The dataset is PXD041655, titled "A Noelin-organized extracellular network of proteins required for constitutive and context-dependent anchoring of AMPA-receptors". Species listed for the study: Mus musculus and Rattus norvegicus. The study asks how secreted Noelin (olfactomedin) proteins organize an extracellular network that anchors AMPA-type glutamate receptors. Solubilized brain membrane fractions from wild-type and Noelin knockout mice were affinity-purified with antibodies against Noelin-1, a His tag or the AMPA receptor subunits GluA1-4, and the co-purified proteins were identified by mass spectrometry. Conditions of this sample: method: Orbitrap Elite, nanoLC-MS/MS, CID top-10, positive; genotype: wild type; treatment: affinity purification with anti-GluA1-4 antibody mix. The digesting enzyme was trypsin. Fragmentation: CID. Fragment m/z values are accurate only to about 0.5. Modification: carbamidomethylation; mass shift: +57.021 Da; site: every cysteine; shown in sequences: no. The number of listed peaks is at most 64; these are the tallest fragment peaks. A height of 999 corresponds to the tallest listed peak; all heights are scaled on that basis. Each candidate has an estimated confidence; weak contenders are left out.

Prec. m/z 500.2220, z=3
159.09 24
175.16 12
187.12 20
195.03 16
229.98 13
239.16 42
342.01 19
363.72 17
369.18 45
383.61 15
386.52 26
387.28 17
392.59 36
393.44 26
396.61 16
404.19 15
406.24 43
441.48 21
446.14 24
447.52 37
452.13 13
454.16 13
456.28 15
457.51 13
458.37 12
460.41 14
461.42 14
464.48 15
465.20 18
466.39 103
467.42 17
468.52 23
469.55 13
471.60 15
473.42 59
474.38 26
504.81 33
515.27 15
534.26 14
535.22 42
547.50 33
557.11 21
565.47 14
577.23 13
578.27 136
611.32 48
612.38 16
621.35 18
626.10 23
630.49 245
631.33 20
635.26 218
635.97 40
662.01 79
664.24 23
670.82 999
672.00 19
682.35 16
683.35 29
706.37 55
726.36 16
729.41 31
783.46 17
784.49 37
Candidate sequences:
#1 SAANFSEKEEACR, confident
PTMs: only the fixed ones
Elemental formula: C60H95N19O24S
Monoisotopic mass: 1497.6518 Da
Matched intensity: 51%
Species: Mus musculus
Observed mass: 1497.644 Da
Peaks accounted for:
159.09 24 b2
175.16 12 n/a
187.12 20 n/a
195.03 16 n/a
229.98 13 n/a
239.16 42 n/a
342.01 19 n/a
363.72 17 n/a
369.18 45 n/a
383.61 15 n/a
386.52 26 n/a
387.28 17 n/a
392.59 36 n/a
393.44 26 n/a
396.61 16 n/a
404.19 15 n/a
406.24 43 y3
441.48 21 n/a
446.14 24 n/a
447.52 37 n/a
452.13 13 n/a
454.16 13 n/a
456.28 15 n/a
457.51 13 n/a
458.37 12 n/a
460.41 14 n/a
461.42 14 n/a
464.48 15 n/a
465.20 18 n/a
466.39 103 n/a
467.42 17 n/a
468.52 23 n/a
469.55 13 n/a
471.60 15 n/a
473.42 59 n/a
474.38 26 n/a
504.81 33 y8^2
515.27 15 n/a
534.26 14 n/a
535.22 42 y4
547.50 33 b10^2
557.11 21 n/a
565.47 14 n/a
577.23 13 n/a
578.27 136 b6 or y9^2
611.32 48 n/a
612.38 16 n/a
621.35 18 n/a
626.10 23 n/a
630.49 245 n/a
631.33 20 n/a
635.26 218 y10^2
635.97 40 n/a
662.01 79 n/a
664.24 23 y5
670.82 999 y11^2
672.00 19 n/a
682.35 16 n/a
683.35 29 n/a
706.37 55 y12^2
726.36 16 n/a
729.41 31 n/a
783.46 17 n/a
784.49 37 n/a